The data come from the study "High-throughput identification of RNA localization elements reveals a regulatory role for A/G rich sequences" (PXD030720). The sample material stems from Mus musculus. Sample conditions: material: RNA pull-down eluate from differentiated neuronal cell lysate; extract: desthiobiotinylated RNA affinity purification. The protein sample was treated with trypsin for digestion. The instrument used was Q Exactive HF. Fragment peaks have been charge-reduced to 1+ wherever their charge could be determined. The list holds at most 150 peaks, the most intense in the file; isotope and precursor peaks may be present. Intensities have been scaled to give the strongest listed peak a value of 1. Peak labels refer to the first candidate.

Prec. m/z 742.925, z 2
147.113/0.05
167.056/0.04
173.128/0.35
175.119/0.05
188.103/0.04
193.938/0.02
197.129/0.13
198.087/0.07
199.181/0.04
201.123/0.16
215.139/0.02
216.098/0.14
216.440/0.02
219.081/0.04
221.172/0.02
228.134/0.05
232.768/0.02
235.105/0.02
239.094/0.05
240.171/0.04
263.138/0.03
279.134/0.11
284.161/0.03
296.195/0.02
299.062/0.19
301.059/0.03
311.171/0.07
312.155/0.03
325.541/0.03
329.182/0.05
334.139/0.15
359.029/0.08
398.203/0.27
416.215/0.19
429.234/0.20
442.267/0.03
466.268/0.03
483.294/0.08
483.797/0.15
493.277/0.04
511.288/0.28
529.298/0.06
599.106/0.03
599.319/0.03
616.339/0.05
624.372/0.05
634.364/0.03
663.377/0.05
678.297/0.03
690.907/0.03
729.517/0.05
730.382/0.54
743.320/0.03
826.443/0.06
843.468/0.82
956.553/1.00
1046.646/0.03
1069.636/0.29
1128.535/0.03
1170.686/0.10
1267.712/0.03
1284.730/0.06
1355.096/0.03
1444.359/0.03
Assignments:
956.55: y8
843.47: y7
730.38: y6
173.13: a2
1069.64: y9
511.29: b5-H2O
398.20: b4-H2O
416.22: b4
201.12: b2
216.10: NT internal
197.13: TL-H2O internal
1170.69: y10
198.09: NT-H2O internal
311.17: LNT-H2O internal
529.30: b5
826.44: y7-NH3
1284.73: y11
329.18: LNT internal
616.34: y5
147.11: y1
228.13: LN internal
624.37: b6-H2O
188.10: NT-CO internal
442.27: LNTL internal
1267.71: y11-NH3
599.32: y5-NH3
215.14: TL internal
Matches:
1. SLNTLLLNNNQIK | confident, 99%
Modified residues: none
Calculated monoisotopic mass: 1483.8358 Da
Explained intensity: 72%
Cleavages seen: 8 of 12
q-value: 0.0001
Residues the ladder does not order: S1-L2, N9-I12